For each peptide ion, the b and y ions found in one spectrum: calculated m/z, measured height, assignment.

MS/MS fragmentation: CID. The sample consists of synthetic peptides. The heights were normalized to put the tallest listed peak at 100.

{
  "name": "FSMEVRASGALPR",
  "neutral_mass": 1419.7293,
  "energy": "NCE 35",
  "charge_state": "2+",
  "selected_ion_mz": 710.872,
  "mz": [235.108, 272.172, 336.195, 375.684, 385.256, 411.202, 414.246, 454.718, 456.293, 463.780, 483.229, 495.191, 513.314, 518.748, 528.301, 575.290, 594.259, 600.346, 623.816, 637.338, 671.383, 750.360, 821.397, 827.485, 908.429, 965.451, 1036.488, 1149.572, 1246.625, 1273.668],
  "I": [1, 15, 4, 5, 5, 4, 3, 1, 4, 100, 5, 8, 12, 9, 7, 3, 9, 19, 5, 11, 48, 13, 4, 4, 3, 4, 13, 59, 12, 4],
  "ann": ["b(2)", "y(2)", "y(7)^2", "b(6)^2", "y(3)", "b(7)^2", "y(8)^2", "b(8)^2", "y(4)", "y(9)^2", "b(9)^2", "b(4)", "y(5)", "b(10)^2", "y(10)^2", "b(11)^2", "b(5)", "y(6)", "b(12)^2", "y(12)^2", "y(7)", "b(6)", "b(7)", "y(8)", "b(8)", "b(9)", "b(10)", "b(11)", "b(12)", "y(12)"]
}

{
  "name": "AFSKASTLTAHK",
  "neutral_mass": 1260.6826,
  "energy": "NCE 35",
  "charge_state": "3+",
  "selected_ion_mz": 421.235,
  "mz": [147.113, 219.113, 228.632, 284.172, 285.174, 306.145, 335.698, 355.209, 403.724, 414.732, 454.248, 456.257, 478.780, 489.766, 505.277, 522.296, 558.296, 569.341, 592.309, 595.830, 670.388, 693.357, 806.441, 828.457],
  "I": [2, 10, 4, 2, 2, 1, 2, 7, 13, 10, 2, 24, 2, 2, 2, 100, 9, 4, 2, 18, 1, 8, 1, 2],
  "ann": ["y(1)", "b(2)", "y(4)^2", "y(2)", "y(5)^2", "b(3)", "y(6)^2", "y(3)", "b(8)^2", "y(8)^2", "b(9)^2", "y(4)", "y(9)^2", "b(10)^2", "b(5)", "y(10)^2", "b(11)^2", "y(5)", "b(6)", "y(11)^2", "y(6)", "b(7)", "b(8)", "y(8)"]
}

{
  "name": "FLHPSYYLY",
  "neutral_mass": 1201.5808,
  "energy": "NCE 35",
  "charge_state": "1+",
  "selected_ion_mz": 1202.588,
  "mz": [398.219, 458.229, 495.271, 582.303, 745.367, 805.377, 908.430, 942.436, 1021.514, 1055.520],
  "I": [14, 1, 1, 4, 16, 61, 54, 28, 100, 1],
  "ann": ["b(3)", "y(3)", "b(4)", "b(5)", "b(6)", "y(6)", "b(7)", "y(7)", "b(8)", "y(8)"]
}

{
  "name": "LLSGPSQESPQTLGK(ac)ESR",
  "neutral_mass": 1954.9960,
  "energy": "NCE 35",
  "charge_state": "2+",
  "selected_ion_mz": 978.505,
  "mz": [391.194, 529.285, 555.314, 561.299, 572.801, 618.321, 637.323, 683.372, 701.352, 731.405, 793.394, 812.415, 821.905, 832.452, 847.933, 865.421, 899.447, 921.963, 960.511, 1057.564, 1124.558, 1144.596, 1225.606, 1273.638, 1338.690, 1395.711, 1401.697, 1488.729, 1565.817, 1585.782, 1642.803, 1694.859, 1729.835, 1781.892],
  "I": [8, 1, 1, 7, 1, 98, 2, 5, 2, 20, 32, 20, 46, 21, 4, 92, 22, 5, 17, 100, 9, 75, 7, 39, 38, 4, 8, 3, 7, 4, 1, 6, 2, 2],
  "ann": ["y(3)", "y(9)^2", "b(6)", "y(4)", "y(10)^2", "y(5)", "y(11)^2", "b(7)", "y(12)^2", "y(6)", "y(14)^2", "b(8)", "y(15)^2", "y(7)", "b(16)^2", "y(16)^2", "b(9)", "y(17)^2", "y(8)", "y(9)", "b(11)", "y(10)", "b(12)", "y(11)", "b(13)", "b(14)", "y(12)", "y(13)", "b(15)", "y(14)", "y(15)", "b(16)", "y(16)", "b(17)"]
}

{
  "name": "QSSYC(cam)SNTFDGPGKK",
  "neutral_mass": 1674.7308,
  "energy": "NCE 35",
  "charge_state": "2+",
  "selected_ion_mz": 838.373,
  "mz": [486.303, 605.780, 687.311, 730.827, 748.399, 765.320, 774.343, 963.489, 1050.521, 1190.442, 1210.552],
  "I": [100, 6, 6, 19, 6, 12, 12, 12, 19, 38, 12],
  "ann": ["y(5)", "y(11)^2", "y(12)^2", "y(13)^2", "y(7)", "b(14)^2", "y(14)^2", "y(9)", "y(10)", "b(10)", "y(11)"]
}

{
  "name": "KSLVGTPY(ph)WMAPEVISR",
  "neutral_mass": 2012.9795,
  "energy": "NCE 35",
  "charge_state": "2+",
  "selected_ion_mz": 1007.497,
  "mz": [329.218, 375.235, 428.287, 474.303, 485.308, 586.356, 657.801, 683.409, 700.399, 714.823, 770.849, 771.436, 793.857, 820.383, 899.934, 902.476, 920.441, 926.438, 943.450, 1088.556, 1243.558, 1314.595, 1331.585, 1428.638, 1529.686, 1540.691, 1586.707, 1639.759, 1685.776],
  "I": [6, 7, 19, 13, 11, 39, 8, 3, 100, 15, 3, 42, 8, 3, 6, 29, 9, 6, 5, 14, 4, 27, 6, 51, 5, 5, 30, 11, 7],
  "ann": ["b(3)", "y(3)", "b(4)", "y(4)", "b(5)", "b(6)", "b(11)^2", "b(7)", "y(6)", "y(11)^2", "b(13)^2", "y(7)", "y(13)^2", "b(14)^2", "y(15)^2", "y(8)", "b(16)^2", "b(8)", "y(16)^2", "y(9)", "b(10)", "b(11)", "y(10)", "y(11)", "y(12)", "b(13)", "y(13)", "b(14)", "y(14)"]
}

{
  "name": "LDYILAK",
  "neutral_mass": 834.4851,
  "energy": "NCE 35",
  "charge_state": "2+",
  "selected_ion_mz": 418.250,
  "mz": [147.113, 218.150, 229.118, 304.194, 331.234, 392.182, 444.318, 505.266, 607.381, 618.350, 689.387, 722.408],
  "I": [3, 6, 40, 1, 11, 5, 11, 4, 100, 3, 3, 28],
  "ann": ["y(1)", "y(2)", "b(2)", "y(5)^2", "y(3)", "b(3)", "y(4)", "b(4)", "y(5)", "b(5)", "b(6)", "y(6)"]
}

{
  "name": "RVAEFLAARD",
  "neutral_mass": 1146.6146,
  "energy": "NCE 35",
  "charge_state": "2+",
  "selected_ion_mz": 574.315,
  "mz": [256.177, 273.156, 290.146, 302.166, 327.214, 358.708, 361.183, 394.227, 411.211, 429.745, 432.220, 446.730, 456.257, 496.264, 507.796, 545.304, 603.325, 692.373, 716.409, 787.446, 821.415, 858.483, 892.452, 991.521],
  "I": [4, 13, 2, 3, 6, 3, 5, 5, 4, 5, 6, 3, 35, 3, 100, 17, 11, 34, 28, 35, 5, 28, 22, 22],
  "ann": ["b(2)", "y(5)^2", "y(2)", "b(5)^2", "b(3)", "b(6)^2", "y(3)", "b(7)^2", "y(7)^2", "b(8)^2", "y(4)", "y(8)^2", "b(4)", "y(9)^2", "b(9)^2", "y(5)", "b(5)", "y(6)", "b(6)", "b(7)", "y(7)", "b(8)", "y(8)", "y(9)"]
}

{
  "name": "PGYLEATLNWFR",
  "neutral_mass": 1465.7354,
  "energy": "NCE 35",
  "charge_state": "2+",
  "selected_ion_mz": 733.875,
  "mz": [318.145, 322.187, 418.724, 431.229, 454.243, 508.267, 560.271, 575.306, 622.310, 631.309, 656.838, 685.349, 836.441, 845.440, 907.478, 959.483, 1036.521, 1145.563, 1149.605, 1292.631, 1312.668, 1369.690],
  "I": [32, 13, 3, 17, 2, 28, 33, 3, 53, 28, 3, 5, 67, 8, 100, 12, 87, 7, 35, 7, 8, 7],
  "ann": ["b(3)", "y(2)", "y(6)^2", "b(4)", "y(7)^2", "y(3)", "b(5)", "y(9)^2", "y(4)", "b(6)", "y(10)^2", "y(11)^2", "y(6)", "b(8)", "y(7)", "b(9)", "y(8)", "b(10)", "y(9)", "b(11)", "y(10)", "y(11)"]
}

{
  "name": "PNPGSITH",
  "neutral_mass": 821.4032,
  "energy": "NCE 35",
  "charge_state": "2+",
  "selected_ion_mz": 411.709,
  "mz": [156.077, 212.103, 257.124, 306.161, 309.156, 363.182, 370.208, 457.241, 514.262, 566.293, 611.315, 667.341, 725.358],
  "I": [2, 56, 3, 3, 2, 3, 2, 2, 2, 1, 100, 3, 2],
  "ann": ["y(1)", "b(2)", "y(2)", "y(6)^2", "b(3)", "y(7)^2", "y(3)", "y(4)", "y(5)", "b(6)", "y(6)", "b(7)", "y(7)"]
}